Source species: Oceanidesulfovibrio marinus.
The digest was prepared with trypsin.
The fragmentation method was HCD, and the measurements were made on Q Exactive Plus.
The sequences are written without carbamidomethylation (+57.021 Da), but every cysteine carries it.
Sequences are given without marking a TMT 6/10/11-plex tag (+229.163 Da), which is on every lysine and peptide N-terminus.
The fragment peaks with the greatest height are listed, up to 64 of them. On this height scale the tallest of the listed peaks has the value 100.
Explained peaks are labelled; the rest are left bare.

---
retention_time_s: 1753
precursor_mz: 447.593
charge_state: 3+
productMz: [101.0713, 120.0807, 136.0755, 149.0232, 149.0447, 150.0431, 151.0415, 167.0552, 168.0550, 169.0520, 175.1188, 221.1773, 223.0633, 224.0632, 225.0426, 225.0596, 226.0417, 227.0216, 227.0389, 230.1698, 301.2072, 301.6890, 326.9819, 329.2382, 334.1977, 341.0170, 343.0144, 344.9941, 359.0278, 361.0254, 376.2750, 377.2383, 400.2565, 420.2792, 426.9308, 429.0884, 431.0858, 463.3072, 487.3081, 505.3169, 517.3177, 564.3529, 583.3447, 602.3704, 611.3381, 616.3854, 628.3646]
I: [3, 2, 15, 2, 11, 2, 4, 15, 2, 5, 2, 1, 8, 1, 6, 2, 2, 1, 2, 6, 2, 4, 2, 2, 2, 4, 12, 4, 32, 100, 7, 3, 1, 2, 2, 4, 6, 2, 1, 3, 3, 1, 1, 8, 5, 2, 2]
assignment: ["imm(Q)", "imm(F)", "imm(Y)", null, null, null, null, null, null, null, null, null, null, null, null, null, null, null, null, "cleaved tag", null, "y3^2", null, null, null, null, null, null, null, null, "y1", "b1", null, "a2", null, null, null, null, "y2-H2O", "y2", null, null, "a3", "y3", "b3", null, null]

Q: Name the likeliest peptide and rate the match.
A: FAYQPEK
Chance of being right: 95%